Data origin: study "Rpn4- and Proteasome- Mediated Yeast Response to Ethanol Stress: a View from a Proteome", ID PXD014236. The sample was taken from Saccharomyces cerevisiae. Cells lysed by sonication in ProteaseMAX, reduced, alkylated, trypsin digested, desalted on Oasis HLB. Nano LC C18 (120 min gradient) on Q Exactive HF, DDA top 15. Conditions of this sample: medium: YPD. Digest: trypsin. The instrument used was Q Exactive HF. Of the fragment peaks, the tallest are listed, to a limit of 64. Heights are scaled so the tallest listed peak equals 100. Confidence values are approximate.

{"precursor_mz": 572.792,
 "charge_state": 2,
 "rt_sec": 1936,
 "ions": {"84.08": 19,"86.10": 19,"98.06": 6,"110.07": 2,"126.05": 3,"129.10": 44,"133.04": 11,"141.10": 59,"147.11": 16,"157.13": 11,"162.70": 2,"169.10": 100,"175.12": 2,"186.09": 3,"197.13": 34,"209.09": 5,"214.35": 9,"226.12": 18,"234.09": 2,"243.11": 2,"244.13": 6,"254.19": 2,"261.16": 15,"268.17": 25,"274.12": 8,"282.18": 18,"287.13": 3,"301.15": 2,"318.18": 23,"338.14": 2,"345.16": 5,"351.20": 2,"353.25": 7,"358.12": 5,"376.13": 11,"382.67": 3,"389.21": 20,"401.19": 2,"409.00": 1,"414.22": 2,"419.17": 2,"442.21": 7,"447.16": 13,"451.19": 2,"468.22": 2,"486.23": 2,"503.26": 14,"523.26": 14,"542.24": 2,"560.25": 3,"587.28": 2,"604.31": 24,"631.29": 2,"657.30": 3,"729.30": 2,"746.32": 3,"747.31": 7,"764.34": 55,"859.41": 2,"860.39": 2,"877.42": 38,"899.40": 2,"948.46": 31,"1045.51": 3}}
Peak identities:
| m/z | ion |
|---|---|
| 147.11 | y1 +K |
| 261.16 | y2 +N |
| 318.18 | y3 +G |
| 389.21 | y4 +A |
| 503.26 | y5 +N |
| 604.31 | y6 +T |
| 764.34 | y7 +C[+57.0215] |
| 382.67 | y7 2+ |
| 877.42 | y8 +I |
| 948.46 | y9 +A |
| 1045.51 | y10 +P |
| 523.26 | y10 2+ |
| 197.13 | b2 +VP |
| 268.17 | b3 +A |
| 129.10 | y1-H2O |
| 244.13 | y2-NH3 |
| 301.15 | y3-NH3 |
| 486.23 | y5-NH3 |
| 587.28 | y6-NH3 |
| 746.32 | y7-H2O |
| 747.31 | y7-NH3 |
| 859.41 | y8-H2O |
| 860.39 | y8-NH3 |
| 141.10 | internal PA-CO |
| 169.10 | internal PA |
| 186.09 | internal NA |
| 243.11 | internal NAG |
| 274.12 | internal IC[+57.0215] |
| 282.18 | internal PAI |
| 287.13 | internal TNA |
| 345.16 | internal AIC[+57.0215] |
| 358.12 | internal C[+57.0215]TN-H2O |
| 376.13 | internal C[+57.0215]TN |
| 442.21 | internal PAIC[+57.0215] |
| 447.16 | internal C[+57.0215]TNA |
| 657.30 | internal PAIC[+57.0215]TN |
| 84.08 | immonium K-NH3 |
| 86.10 | immonium L/I |
| 133.04 | immonium C(cam) |
Candidates: {"VPAIC[+57.0215]TNAGNK": "very high, 99%"}
Mods: carbamidomethylation on C5
Theoretical neutral mass: 1143.5706 Da
Cleavages seen: 10 of 10
Source protein: Elongation factor 3A (YEF3, P16521)
Residues: 92-102
Cleavage: one end was not made by the enzyme
Stretches of unproven order: none